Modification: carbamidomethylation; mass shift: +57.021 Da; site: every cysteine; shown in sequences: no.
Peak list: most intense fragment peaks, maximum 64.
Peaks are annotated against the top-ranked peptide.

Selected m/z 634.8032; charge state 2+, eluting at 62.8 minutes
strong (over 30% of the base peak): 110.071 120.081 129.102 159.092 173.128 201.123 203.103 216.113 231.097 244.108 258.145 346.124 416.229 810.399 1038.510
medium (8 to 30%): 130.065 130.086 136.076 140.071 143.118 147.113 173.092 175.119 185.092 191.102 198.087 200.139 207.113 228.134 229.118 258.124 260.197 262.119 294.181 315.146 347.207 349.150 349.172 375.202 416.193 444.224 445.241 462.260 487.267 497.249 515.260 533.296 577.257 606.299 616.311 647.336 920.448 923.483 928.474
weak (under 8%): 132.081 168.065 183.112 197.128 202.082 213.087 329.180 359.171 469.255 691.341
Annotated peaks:
  129.102 y1-H2O
  130.086 y1-NH3
  136.076 imm. Y
  147.113 y1
  203.103 a2
  213.087 b2-H2O
  231.097 b2
  258.145 y5-H2O 2+
  346.124 b3
  349.150 internal YNA
  349.172 y3
  462.260 y4
  533.296 y5
  647.336 y6
  810.399 y7
  923.483 y8
  1038.510 y9
Best candidate: TEDIYNAISDK
Posterior probability: 0.99
Modifications: none | Intensity explained: 33% | Protein match: long-chain-fatty-acid--CoA ligase (SLC27A2, F1MQP2) | Residues: 553-563 | Protein's organism: Bos taurus | Precursor neutral mass: 1267.592 Da | Order not fixed by the main ion series: T1-E2, S9-D10

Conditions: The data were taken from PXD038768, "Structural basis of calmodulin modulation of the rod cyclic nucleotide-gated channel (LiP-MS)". Species of origin: Bos taurus. Recorded for this sample: material: rod outer segment membranes. Digestion of the proteins employed trypsin. Acquisition details: instrument Orbitrap Exploris 480, fragmentation HCD.